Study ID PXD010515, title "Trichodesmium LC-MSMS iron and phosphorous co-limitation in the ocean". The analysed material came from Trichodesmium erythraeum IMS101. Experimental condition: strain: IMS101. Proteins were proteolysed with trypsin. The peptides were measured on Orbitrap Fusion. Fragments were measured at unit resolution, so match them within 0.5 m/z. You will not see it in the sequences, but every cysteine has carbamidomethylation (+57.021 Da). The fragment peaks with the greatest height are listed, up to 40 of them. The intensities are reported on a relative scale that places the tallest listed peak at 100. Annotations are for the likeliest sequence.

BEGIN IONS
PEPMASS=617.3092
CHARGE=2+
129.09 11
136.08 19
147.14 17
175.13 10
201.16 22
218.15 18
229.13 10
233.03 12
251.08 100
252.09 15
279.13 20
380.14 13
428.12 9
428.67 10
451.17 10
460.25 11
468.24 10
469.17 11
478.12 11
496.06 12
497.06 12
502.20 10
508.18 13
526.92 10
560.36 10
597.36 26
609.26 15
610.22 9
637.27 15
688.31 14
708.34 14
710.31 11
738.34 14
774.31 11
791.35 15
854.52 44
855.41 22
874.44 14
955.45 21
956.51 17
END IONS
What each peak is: 147.14 y1, 218.15 y2, 460.25 y4, 597.36 y5, 710.31 y6, 854.52 y8, 955.45 y9, 279.13 b2, 380.14 b3, 637.27 b6, 774.31 b7, 129.09 y1-H2O, 201.16 y2-NH3, 251.08 a2, 136.08 imm Y, 855.41 y8 iso1
Best hit: DYTGSLHLEAK
Confidence in the match: 99%
Next best: -
Modified residues: none
Elemental formula: C54H84N14O19
Theoretical neutral mass: 1232.6037 Da
Mass error: +0.1 ppm
Share of listed intensity explained: 57%
Bonds covered: 7 of 10
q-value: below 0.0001
From protein: D-3-phosphoglycerate dehydrogenase (Tery_4196, Q10X24)
Residues: 409-419
Protein's organism: Trichodesmium erythraeum
Measured neutral mass: 1232.604 Da
Order not fixed by the main ion series: D1-Y2, G4-S5, L8-E9